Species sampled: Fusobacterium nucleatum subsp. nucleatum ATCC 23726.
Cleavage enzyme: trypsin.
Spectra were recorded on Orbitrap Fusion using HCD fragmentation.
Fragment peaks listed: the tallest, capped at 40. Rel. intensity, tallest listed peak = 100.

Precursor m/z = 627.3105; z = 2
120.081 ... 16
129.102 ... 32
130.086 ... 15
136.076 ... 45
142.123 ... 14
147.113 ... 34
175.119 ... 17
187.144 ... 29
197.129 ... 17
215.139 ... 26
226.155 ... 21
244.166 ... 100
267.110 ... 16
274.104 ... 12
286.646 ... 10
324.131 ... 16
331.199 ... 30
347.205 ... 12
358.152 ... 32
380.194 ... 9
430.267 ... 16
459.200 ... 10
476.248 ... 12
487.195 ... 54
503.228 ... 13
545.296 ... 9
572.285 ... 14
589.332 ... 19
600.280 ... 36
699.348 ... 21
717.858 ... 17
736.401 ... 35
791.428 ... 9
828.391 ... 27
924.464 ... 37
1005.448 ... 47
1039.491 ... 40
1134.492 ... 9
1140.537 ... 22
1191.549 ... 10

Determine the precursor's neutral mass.
In daltons, 1252.606, from (m/z − 1.00728) × 2.

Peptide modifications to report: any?
The answer is no.

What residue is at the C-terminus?
Arginine, symbol R.

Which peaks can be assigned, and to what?
* 175.119 = y(1)+ +R
* 347.205 = y(3)+ +TA
* 476.248 = y(4)+ +E
* 589.332 = y(5)+ +L
* 736.401 = y(6)+ +F
* 924.464 = y(8)+ +GM
* 1039.491 = y(9)+ +D
* 1140.537 = y(10)+ +T
* 215.139 = b(2)+ +IT
* 197.129 = b(2)-H2O+
* 187.144 = a(2)+
* 274.104 = int(TDG)
* 120.081 = imm. F

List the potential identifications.
ITDGMFLETAR - very likely

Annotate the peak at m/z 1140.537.
m/z: 1140.537 | Ion: y(10)+ | Description: the last 10 residues (TDGMFLETAR), charge 1+

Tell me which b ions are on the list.
b2.

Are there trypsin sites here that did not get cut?
Missed sites: 0.